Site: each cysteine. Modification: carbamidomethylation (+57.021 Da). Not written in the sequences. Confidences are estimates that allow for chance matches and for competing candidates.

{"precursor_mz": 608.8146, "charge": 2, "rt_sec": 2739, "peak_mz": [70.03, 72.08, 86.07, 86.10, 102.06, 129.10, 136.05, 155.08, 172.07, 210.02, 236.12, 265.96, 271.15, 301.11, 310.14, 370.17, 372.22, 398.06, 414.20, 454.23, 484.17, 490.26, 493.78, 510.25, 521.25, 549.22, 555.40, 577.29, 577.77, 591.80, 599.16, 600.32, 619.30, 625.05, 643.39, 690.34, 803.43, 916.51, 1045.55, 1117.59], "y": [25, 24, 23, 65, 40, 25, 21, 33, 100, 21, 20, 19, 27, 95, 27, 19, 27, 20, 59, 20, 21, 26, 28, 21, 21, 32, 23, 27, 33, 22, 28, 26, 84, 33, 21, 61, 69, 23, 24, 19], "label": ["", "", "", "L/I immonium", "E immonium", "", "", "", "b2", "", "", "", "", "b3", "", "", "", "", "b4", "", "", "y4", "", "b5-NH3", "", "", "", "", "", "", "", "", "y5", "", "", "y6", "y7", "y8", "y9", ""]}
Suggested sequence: NGELIAEDSIR
Chance of being right: 99%
Modified residues: none
Chemical formula: C50H85N15O20
Precursor error: +4.2 ppm
Explained intensity: 49%
Bonds covered: 6 of 10
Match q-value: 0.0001
From protein: ABC transporter ATP-binding protein (ccmA, I3R8X5)
Location: 220-230
Organism: Haloferax mediterranei
Residues the ladder does not order: N1-G2, D8-R11

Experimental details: The specimen is from Haloferax mediterranei ATCC 33500. Experimental condition: strain: R-4 (ATCC 33500); material: membrane fraction (detergent micelles); genotype: wild type; treatment: anaerobic with 50 mM nitrate (denitrifying); time: 6 days anaerobic incubation; medium: 20% salt water with 0.5% yeast extract; extract: Triton X-100 solubilised membrane proteins; method: reversed-phase peptide LC, positive ESI QTOF, Auto MS/MS. The digest was prepared with trypsin. Which fragmentation method? CID.